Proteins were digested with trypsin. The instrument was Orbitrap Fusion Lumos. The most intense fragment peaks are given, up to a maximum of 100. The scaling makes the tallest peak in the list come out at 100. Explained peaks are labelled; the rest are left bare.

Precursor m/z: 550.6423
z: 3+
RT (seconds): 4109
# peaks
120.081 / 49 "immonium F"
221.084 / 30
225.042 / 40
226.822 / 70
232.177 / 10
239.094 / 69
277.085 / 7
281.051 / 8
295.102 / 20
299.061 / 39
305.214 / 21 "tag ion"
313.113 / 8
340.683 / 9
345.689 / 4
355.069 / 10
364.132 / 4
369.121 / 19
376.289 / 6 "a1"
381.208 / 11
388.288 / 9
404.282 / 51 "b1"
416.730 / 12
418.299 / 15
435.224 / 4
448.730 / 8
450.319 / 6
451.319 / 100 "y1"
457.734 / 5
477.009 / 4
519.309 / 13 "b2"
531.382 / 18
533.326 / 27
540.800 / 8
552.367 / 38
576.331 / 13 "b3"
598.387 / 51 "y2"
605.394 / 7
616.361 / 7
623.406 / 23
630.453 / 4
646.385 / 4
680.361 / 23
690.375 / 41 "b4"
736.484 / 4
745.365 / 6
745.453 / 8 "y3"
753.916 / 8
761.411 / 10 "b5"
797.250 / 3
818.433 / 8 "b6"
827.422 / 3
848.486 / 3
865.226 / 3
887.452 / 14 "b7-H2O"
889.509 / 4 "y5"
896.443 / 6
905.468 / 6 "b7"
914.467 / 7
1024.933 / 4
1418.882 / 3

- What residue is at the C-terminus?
  Residue: lysine (K).

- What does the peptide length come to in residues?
  10 amino acid residues.

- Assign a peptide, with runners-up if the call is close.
  [+304.2071]-VN[+0.9840]GNAGSFFK[+304.2071]
Confidence in the match: near certain, 99%
Other candidates: n/a

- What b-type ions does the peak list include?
  b1, b2, b3, b4, b5, b6 and b7.

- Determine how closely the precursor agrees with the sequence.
  That is an error of -1.2 ppm, since the calculated m/z is 550.6429.

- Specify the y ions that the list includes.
  y1, y2, y3 and y5.